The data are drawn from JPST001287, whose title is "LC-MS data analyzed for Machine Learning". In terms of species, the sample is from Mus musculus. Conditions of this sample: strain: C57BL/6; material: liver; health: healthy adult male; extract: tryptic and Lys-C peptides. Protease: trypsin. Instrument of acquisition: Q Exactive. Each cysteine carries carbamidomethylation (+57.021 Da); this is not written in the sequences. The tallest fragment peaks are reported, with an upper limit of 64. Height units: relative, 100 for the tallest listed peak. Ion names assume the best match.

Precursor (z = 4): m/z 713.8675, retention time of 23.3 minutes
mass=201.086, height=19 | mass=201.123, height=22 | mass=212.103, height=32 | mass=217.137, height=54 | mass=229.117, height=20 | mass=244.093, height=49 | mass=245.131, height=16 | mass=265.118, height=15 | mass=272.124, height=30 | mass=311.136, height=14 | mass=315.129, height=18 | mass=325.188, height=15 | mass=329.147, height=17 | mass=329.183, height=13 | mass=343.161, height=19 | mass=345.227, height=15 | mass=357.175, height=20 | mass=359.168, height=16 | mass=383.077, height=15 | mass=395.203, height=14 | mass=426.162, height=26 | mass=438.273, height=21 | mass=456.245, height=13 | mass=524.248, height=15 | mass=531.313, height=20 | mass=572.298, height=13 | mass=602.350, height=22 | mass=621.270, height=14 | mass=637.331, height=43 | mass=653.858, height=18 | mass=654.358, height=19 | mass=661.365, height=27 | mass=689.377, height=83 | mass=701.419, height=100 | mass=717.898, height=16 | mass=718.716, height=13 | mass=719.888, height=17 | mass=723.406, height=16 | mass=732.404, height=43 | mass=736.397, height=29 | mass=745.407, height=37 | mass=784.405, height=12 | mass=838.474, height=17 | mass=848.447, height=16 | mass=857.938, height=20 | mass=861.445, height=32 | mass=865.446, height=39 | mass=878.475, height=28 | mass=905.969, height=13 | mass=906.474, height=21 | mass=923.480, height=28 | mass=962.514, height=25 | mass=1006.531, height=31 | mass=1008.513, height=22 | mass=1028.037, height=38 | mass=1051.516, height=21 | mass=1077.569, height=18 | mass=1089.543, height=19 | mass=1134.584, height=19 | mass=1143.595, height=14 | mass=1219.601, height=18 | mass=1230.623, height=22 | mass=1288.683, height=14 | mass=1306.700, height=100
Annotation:
  701.42 y7
  1306.70 y12
  244.09 internal GAD
  1028.04 y18²⁺
  272.12 b3
  962.51 y17²⁺
  906.47 y16²⁺ 13C
  357.18 internal GADL
  343.16 b4
  654.36 y12²⁺ 13C
  315.13 internal AGAD
  653.86 y12²⁺
  1077.57 y19²⁺
  329.15 internal AEAG
  838.47 y8
  848.45 y15²⁺
  717.90 y13²⁺
  1288.68 y12-H2O
  905.97 y16²⁺
  718.72 y19³⁺
Candidate: AAEAGADLVMLDNFKPEELHPTAATLK
P(correct): 0.90
Could also be: nothing close
Theoretical neutral mass: 2851.4426 Da
Matched intensity: 36%
Cleavages seen: 11 of 26
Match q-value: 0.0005
Protein match: Nicotinate-nucleotide pyrophosphorylase [carboxylating] (Qprt, Q91X91)
Location: 211-237
Protein's organism: Mus musculus
Further peaks fit a co-eluting peptide: PGGLLLGDEAPNFEANTTIGR (3+), giving b3 212.10, b4 325.19, y3 345.23, b5 438.27, y6 661.37, b8 723.41, y7 732.40, y8 861.45, b10 923.48, y9 1008.51, b12 1134.58, y11 1219.60